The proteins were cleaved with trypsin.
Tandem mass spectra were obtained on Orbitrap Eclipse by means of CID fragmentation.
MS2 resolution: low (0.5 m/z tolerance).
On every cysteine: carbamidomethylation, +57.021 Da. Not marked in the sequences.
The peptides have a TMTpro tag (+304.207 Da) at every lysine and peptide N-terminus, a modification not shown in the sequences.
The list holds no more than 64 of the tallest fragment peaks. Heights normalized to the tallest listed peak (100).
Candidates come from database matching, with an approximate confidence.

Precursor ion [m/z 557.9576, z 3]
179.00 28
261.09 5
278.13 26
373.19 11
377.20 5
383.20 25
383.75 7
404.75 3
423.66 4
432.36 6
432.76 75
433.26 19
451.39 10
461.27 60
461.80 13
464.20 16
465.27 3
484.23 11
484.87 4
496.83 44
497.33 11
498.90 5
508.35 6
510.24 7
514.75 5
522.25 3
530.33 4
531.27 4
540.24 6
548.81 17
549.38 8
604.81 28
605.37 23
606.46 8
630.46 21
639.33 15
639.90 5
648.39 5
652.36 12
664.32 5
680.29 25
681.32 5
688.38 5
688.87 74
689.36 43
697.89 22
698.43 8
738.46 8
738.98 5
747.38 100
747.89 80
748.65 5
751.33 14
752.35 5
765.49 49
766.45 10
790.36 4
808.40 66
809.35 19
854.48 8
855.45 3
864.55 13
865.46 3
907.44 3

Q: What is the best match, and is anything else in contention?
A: FAELVGAESSVVC - 0.99

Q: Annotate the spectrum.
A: {"179.00": "y1", "278.13": "y2", "377.20": "y3", "464.20": "y4", "680.29": "y6", "751.33": "y7", "808.40": "y8", "907.44": "y9", "652.36": "b3", "765.49": "b4", "383.20": "b4++", "864.55": "b5", "461.27": "b6++", "496.83": "b7++", "604.81": "b9++", "648.39": "b10++", "697.89": "b11++", "747.38": "b12++", "790.36": "y8-H2O", "639.33": "b10-H2O++", "688.87": "b11-H2O++", "738.46": "b12-H2O++", "465.27": "y4 13C", "681.32": "y6 13C", "752.35": "y7 13C", "766.45": "b4 13C", "809.35": "y8 13C", "865.46": "b5 13C"}

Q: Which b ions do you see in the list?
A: b3, b4, b5, b6, b7, b9, b10, b11 and b12.

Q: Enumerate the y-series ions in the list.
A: y1, y2, y3, y4, y6, y7, y8 and y9.

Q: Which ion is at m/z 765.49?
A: m/z 765.49 is assigned as b4, that is, the first 4 residues (FAEL), charge 1+.

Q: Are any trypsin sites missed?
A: Zero.